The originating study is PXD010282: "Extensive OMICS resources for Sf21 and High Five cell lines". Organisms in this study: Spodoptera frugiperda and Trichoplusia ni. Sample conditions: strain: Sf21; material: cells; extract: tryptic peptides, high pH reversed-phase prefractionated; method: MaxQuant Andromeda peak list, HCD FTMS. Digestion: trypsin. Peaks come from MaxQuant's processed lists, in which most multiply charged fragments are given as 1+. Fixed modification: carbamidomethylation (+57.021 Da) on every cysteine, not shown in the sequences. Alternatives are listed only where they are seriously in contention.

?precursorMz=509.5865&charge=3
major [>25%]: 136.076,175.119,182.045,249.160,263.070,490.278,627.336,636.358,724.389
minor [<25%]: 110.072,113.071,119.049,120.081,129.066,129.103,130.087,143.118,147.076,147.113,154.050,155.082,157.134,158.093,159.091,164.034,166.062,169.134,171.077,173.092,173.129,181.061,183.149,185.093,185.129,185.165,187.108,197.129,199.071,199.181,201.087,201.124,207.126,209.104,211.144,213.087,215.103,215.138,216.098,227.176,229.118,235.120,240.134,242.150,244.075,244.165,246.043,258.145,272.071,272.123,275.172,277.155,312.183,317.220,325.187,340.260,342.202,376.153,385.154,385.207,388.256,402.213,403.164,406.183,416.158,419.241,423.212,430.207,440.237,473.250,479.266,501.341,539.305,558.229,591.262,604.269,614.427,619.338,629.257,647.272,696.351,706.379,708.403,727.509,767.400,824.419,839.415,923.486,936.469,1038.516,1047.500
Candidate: DM[Oxidation]LIDVGMPVQHR 0.99
Precursor error: -0.3 ppm
Intensity explained: 27%
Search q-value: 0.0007
Fragment matches:
y5 636.358
b2 263.070
y1 175.119
y7 824.419
y3 440.237
imm H 110.072
y4 539.305
int DVG 272.123
b3 376.153
y9 1038.516
y8 923.486
int LID 342.202
b2-64 199.071
y5-17 619.338
y6 767.400
y1-17 158.093
int PVQ 325.187
b5 604.269
int IDVG 385.207
int DVGM 403.164
y3-17 423.212